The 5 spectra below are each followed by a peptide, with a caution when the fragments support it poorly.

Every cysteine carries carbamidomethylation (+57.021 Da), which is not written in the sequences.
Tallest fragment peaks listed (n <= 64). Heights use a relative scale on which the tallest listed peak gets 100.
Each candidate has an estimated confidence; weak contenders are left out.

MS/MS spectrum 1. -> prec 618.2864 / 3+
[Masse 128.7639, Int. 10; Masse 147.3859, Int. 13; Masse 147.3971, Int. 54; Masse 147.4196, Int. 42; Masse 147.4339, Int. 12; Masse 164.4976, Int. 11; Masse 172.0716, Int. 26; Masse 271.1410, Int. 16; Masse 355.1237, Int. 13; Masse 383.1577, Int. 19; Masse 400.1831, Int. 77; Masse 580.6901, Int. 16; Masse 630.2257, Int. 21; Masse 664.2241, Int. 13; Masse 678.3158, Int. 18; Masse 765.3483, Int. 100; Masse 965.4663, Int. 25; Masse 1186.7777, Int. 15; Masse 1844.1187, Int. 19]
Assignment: QGAENM[+15.9949]IQSISSSNQSR
ID confidence: 60%
Peaks accounted for:
[Masse 128.7639, Int. 10 unassigned; Masse 147.3859, Int. 13 unassigned; Masse 147.3971, Int. 54 unassigned; Masse 147.4196, Int. 42 unassigned; Masse 147.4339, Int. 12 unassigned; Masse 164.4976, Int. 11 unassigned; Masse 172.0716, Int. 26 unassigned; Masse 271.1410, Int. 16 unassigned; Masse 355.1237, Int. 13 unassigned; Masse 383.1577, Int. 19 unassigned; Masse 400.1831, Int. 77 unassigned; Masse 580.6901, Int. 16 unassigned; Masse 630.2257, Int. 21 b6-NH3; Masse 664.2241, Int. 13 unassigned; Masse 678.3158, Int. 18 y6; Masse 765.3483, Int. 100 y7; Masse 965.4663, Int. 25 y9; Masse 1186.7777, Int. 15 unassigned; Masse 1844.1187, Int. 19 unassigned]

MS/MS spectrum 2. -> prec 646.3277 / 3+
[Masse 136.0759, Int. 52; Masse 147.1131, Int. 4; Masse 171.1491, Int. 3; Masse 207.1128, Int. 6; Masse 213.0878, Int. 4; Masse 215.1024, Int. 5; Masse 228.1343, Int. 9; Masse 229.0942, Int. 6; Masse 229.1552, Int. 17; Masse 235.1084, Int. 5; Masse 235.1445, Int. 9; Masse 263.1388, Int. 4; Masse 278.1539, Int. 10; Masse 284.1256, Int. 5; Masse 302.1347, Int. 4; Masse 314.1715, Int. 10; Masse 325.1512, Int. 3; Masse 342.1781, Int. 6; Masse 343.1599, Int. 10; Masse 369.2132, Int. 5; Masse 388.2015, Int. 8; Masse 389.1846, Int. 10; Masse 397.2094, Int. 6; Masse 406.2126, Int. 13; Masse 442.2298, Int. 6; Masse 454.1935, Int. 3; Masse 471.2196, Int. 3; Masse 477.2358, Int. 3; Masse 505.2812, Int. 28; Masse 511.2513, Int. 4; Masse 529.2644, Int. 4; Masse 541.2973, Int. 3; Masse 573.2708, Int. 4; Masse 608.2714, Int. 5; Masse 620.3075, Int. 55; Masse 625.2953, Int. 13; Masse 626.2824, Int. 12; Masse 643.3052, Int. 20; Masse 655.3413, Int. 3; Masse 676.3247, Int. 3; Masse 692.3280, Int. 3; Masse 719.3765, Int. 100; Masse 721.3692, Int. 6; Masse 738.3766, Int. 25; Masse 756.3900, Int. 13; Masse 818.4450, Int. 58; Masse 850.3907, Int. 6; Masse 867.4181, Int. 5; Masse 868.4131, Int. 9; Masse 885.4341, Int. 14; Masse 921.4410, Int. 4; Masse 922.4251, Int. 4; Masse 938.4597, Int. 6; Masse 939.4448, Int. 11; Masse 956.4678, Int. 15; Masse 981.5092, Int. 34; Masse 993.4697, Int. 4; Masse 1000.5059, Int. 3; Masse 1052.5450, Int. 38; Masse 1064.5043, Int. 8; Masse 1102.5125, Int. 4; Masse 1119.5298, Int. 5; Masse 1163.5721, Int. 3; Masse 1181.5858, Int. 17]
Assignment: ETALNNLEAYVVDVQMK
ID confidence: 99%
Modifications: none; Molecular formula: C84H137N21O29S; Share of listed intensity explained: 89%; Backbone bonds with an ion: 13 of 16; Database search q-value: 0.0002
Peaks accounted for:
[Masse 136.0759, Int. 52 immonium Y; Masse 147.1131, Int. 4 y1; Masse 171.1491, Int. 3 unassigned; Masse 207.1128, Int. 6 internal-AY-CO; Masse 213.0878, Int. 4 b2-H2O; Masse 215.1024, Int. 5 internal-VD; Masse 228.1343, Int. 9 internal-LN; Masse 229.0942, Int. 6 internal-NN; Masse 229.1552, Int. 17 unassigned; Masse 235.1084, Int. 5 internal-AY; Masse 235.1445, Int. 9 internal-YV-CO; Masse 263.1388, Int. 4 internal-YV; Masse 278.1539, Int. 10 y2; Masse 284.1256, Int. 5 b3-H2O; Masse 302.1347, Int. 4 b3; Masse 314.1715, Int. 10 internal-LEA; Masse 325.1512, Int. 3 unassigned; Masse 342.1781, Int. 6 internal-LNN; Masse 343.1599, Int. 10 internal-DVQ; Masse 369.2132, Int. 5 unassigned; Masse 388.2015, Int. 8 y3-H2O; Masse 389.1846, Int. 10 y3-NH3; Masse 397.2094, Int. 6 b4-H2O; Masse 406.2126, Int. 13 y3; Masse 442.2298, Int. 6 internal-VDVQ; Masse 454.1935, Int. 3 unassigned; Masse 471.2196, Int. 3 internal-NNLE; Masse 477.2358, Int. 3 internal-LEAY; Masse 505.2812, Int. 28 y4; Masse 511.2513, Int. 4 b5-H2O; Masse 529.2644, Int. 4 b5; Masse 541.2973, Int. 3 unassigned; Masse 573.2708, Int. 4 unassigned; Masse 608.2714, Int. 5 unassigned; Masse 620.3075, Int. 55 y5; Masse 625.2953, Int. 13 b6-H2O; Masse 626.2824, Int. 12 b6-NH3; Masse 643.3052, Int. 20 b6; Masse 655.3413, Int. 3 unassigned; Masse 676.3247, Int. 3 unassigned; Masse 692.3280, Int. 3 unassigned; Masse 719.3765, Int. 100 y6; Masse 721.3692, Int. 6 unassigned; Masse 738.3766, Int. 25 b7-H2O; Masse 756.3900, Int. 13 b7; Masse 818.4450, Int. 58 y7; Masse 850.3907, Int. 6 unassigned; Masse 867.4181, Int. 5 b8-H2O; Masse 868.4131, Int. 9 b8-NH3; Masse 885.4341, Int. 14 b8; Masse 921.4410, Int. 4 unassigned; Masse 922.4251, Int. 4 unassigned; Masse 938.4597, Int. 6 b9-H2O; Masse 939.4448, Int. 11 b9-NH3; Masse 956.4678, Int. 15 b9; Masse 981.5092, Int. 34 y8; Masse 993.4697, Int. 4 unassigned; Masse 1000.5059, Int. 3 unassigned; Masse 1052.5450, Int. 38 y9; Masse 1064.5043, Int. 8 unassigned; Masse 1102.5125, Int. 4 b10-NH3; Masse 1119.5298, Int. 5 b10; Masse 1163.5721, Int. 3 y10-H2O; Masse 1181.5858, Int. 17 y10]

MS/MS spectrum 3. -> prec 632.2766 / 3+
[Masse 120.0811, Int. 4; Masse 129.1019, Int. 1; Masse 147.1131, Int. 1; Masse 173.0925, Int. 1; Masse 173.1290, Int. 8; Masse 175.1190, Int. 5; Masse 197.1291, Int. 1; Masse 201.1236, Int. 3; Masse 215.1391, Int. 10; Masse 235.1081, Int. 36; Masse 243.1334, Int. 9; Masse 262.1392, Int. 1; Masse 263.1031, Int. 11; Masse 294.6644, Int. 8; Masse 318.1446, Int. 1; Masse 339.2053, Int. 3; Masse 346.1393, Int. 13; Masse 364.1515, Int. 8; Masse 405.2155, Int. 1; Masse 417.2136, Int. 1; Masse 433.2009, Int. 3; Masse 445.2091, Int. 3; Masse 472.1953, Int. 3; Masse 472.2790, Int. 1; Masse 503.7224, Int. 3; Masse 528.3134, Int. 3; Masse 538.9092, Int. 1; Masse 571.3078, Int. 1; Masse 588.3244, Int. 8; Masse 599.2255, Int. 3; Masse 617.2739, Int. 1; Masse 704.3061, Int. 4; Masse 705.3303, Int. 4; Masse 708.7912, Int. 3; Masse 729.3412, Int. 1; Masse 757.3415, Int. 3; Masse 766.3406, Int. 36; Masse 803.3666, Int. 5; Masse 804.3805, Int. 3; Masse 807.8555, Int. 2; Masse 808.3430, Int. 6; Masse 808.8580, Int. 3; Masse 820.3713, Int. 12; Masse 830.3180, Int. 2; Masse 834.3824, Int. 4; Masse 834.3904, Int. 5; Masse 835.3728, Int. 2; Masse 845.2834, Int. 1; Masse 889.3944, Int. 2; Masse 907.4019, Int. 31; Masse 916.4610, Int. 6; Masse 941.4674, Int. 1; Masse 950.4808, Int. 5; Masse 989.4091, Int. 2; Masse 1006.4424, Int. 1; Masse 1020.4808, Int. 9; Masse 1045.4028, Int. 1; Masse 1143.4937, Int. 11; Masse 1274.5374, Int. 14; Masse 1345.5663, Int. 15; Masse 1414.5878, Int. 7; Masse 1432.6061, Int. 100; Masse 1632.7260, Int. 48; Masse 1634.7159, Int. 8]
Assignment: DFTVSAMHGDMDQRER
ID confidence: 99%
Modifications: none; Molecular formula: C76H119N25O28S2; Share of listed intensity explained: 69%; Backbone bonds with an ion: 10 of 15; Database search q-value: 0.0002
Peaks accounted for:
[Masse 120.0811, Int. 4 immonium F; Masse 129.1019, Int. 1 unassigned; Masse 147.1131, Int. 1 unassigned; Masse 173.0925, Int. 1 unassigned; Masse 173.1290, Int. 8 internal-TV-CO; Masse 175.1190, Int. 5 y1; Masse 197.1291, Int. 1 unassigned; Masse 201.1236, Int. 3 internal-TV; Masse 215.1391, Int. 10 unassigned; Masse 235.1081, Int. 36 a2; Masse 243.1334, Int. 9 unassigned; Masse 262.1392, Int. 1 unassigned; Masse 263.1031, Int. 11 b2; Masse 294.6644, Int. 8 y4++; Masse 318.1446, Int. 1 unassigned; Masse 339.2053, Int. 3 unassigned; Masse 346.1393, Int. 13 b3-H2O; Masse 364.1515, Int. 8 b3; Masse 405.2155, Int. 1 unassigned; Masse 417.2136, Int. 1 unassigned; Masse 433.2009, Int. 3 unassigned; Masse 445.2091, Int. 3 b4-H2O; Masse 472.1953, Int. 3 unassigned; Masse 472.2790, Int. 1 unassigned; Masse 503.7224, Int. 3 y8++; Masse 528.3134, Int. 3 unassigned; Masse 538.9092, Int. 1 unassigned; Masse 571.3078, Int. 1 unassigned; Masse 588.3244, Int. 8 y4; Masse 599.2255, Int. 3 unassigned; Masse 617.2739, Int. 1 unassigned; Masse 704.3061, Int. 4 unassigned; Masse 705.3303, Int. 4 unassigned; Masse 708.7912, Int. 3 unassigned; Masse 729.3412, Int. 1 unassigned; Masse 757.3415, Int. 3 y13-H2O++; Masse 766.3406, Int. 36 y13++; Masse 803.3666, Int. 5 unassigned; Masse 804.3805, Int. 3 unassigned; Masse 807.8555, Int. 2 y14-H2O++; Masse 808.3430, Int. 6 unassigned; Masse 808.8580, Int. 3 unassigned; Masse 820.3713, Int. 12 unassigned; Masse 830.3180, Int. 2 unassigned; Masse 834.3824, Int. 4 unassigned; Masse 834.3904, Int. 5 y6; Masse 835.3728, Int. 2 unassigned; Masse 845.2834, Int. 1 unassigned; Masse 889.3944, Int. 2 b8; Masse 907.4019, Int. 31 unassigned; Masse 916.4610, Int. 6 unassigned; Masse 941.4674, Int. 1 unassigned; Masse 950.4808, Int. 5 unassigned; Masse 989.4091, Int. 2 y8-NH3; Masse 1006.4424, Int. 1 y8; Masse 1020.4808, Int. 9 unassigned; Masse 1045.4028, Int. 1 unassigned; Masse 1143.4937, Int. 11 y9; Masse 1274.5374, Int. 14 y10; Masse 1345.5663, Int. 15 y11; Masse 1414.5878, Int. 7 y12-H2O; Masse 1432.6061, Int. 100 y12; Masse 1632.7260, Int. 48 y14; Masse 1634.7159, Int. 8 unassigned]

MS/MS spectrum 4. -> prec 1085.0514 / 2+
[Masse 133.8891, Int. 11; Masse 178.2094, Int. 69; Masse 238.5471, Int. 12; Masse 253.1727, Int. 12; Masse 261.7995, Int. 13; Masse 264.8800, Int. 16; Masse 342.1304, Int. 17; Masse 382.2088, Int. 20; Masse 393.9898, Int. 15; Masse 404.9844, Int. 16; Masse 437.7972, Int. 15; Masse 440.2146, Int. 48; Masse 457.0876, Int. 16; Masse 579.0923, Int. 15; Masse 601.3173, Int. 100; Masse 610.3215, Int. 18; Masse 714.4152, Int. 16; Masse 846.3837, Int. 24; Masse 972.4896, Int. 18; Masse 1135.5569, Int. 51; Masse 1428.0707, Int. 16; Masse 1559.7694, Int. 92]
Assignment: LGPGGLDPVEVYEELPDELK
ID confidence: 90%
Modifications: none; Molecular formula: C98H153N21O34; Share of listed intensity explained: 60%; Backbone bonds with an ion: 6 of 19; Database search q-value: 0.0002
Peaks accounted for:
[Masse 133.8891, Int. 11 unassigned; Masse 178.2094, Int. 69 unassigned; Masse 238.5471, Int. 12 unassigned; Masse 253.1727, Int. 12 unassigned; Masse 261.7995, Int. 13 unassigned; Masse 264.8800, Int. 16 unassigned; Masse 342.1304, Int. 17 internal-PDE; Masse 382.2088, Int. 20 b5; Masse 393.9898, Int. 15 unassigned; Masse 404.9844, Int. 16 unassigned; Masse 437.7972, Int. 15 unassigned; Masse 440.2146, Int. 48 internal-PGGLD; Masse 457.0876, Int. 16 unassigned; Masse 579.0923, Int. 15 unassigned; Masse 601.3173, Int. 100 y5; Masse 610.3215, Int. 18 b7; Masse 714.4152, Int. 16 y6; Masse 846.3837, Int. 24 unassigned; Masse 972.4896, Int. 18 y8; Masse 1135.5569, Int. 51 y9; Masse 1428.0707, Int. 16 unassigned; Masse 1559.7694, Int. 92 y13]

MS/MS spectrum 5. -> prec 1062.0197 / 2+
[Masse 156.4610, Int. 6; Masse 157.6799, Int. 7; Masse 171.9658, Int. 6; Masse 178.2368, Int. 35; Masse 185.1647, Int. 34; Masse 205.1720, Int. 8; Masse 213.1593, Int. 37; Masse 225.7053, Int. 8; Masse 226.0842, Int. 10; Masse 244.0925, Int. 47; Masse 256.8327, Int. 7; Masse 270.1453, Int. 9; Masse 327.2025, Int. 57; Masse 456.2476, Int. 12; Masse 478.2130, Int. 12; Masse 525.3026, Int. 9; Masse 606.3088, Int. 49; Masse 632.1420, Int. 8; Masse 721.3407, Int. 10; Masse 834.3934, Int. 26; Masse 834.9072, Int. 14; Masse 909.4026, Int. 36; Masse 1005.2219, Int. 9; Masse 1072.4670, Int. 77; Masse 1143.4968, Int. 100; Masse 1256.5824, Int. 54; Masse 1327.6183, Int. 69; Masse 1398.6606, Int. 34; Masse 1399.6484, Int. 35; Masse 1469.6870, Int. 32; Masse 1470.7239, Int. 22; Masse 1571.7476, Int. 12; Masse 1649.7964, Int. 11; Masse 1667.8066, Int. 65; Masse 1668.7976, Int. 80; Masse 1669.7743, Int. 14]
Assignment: VINEPTAAALAYGMDKTDDK
ID confidence: 99%
Modifications: none; Molecular formula: C91H147N23O33S; Share of listed intensity explained: 82%; Backbone bonds with an ion: 13 of 19; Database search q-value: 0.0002
Peaks accounted for:
[Masse 156.4610, Int. 6 unassigned; Masse 157.6799, Int. 7 unassigned; Masse 171.9658, Int. 6 unassigned; Masse 178.2368, Int. 35 unassigned; Masse 185.1647, Int. 34 a2; Masse 205.1720, Int. 8 unassigned; Masse 213.1593, Int. 37 b2; Masse 225.7053, Int. 8 unassigned; Masse 226.0842, Int. 10 internal-NE-H2O; Masse 244.0925, Int. 47 internal-NE; Masse 256.8327, Int. 7 unassigned; Masse 270.1453, Int. 9 internal-PTA; Masse 327.2025, Int. 57 b3; Masse 456.2476, Int. 12 b4; Masse 478.2130, Int. 12 y4; Masse 525.3026, Int. 9 internal-PTAAAL; Masse 606.3088, Int. 49 y5; Masse 632.1420, Int. 8 unassigned; Masse 721.3407, Int. 10 y6; Masse 834.3934, Int. 26 y16++; Masse 834.9072, Int. 14 unassigned; Masse 909.4026, Int. 36 y8; Masse 1005.2219, Int. 9 unassigned; Masse 1072.4670, Int. 77 y9; Masse 1143.4968, Int. 100 y10; Masse 1256.5824, Int. 54 y11; Masse 1327.6183, Int. 69 y12; Masse 1398.6606, Int. 34 y13; Masse 1399.6484, Int. 35 unassigned; Masse 1469.6870, Int. 32 y14; Masse 1470.7239, Int. 22 unassigned; Masse 1571.7476, Int. 12 unassigned; Masse 1649.7964, Int. 11 y16-H2O; Masse 1667.8066, Int. 65 y16; Masse 1668.7976, Int. 80 y16 isotope; Masse 1669.7743, Int. 14 unassigned]

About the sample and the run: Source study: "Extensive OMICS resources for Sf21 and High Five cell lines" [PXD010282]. Organisms in this study: Spodoptera frugiperda and Trichoplusia ni. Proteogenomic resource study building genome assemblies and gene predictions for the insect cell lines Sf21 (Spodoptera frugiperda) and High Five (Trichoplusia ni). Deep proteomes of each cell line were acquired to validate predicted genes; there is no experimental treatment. Digestion of the proteins employed trypsin. Charge deconvolution was applied to those fragments whose charge was readable.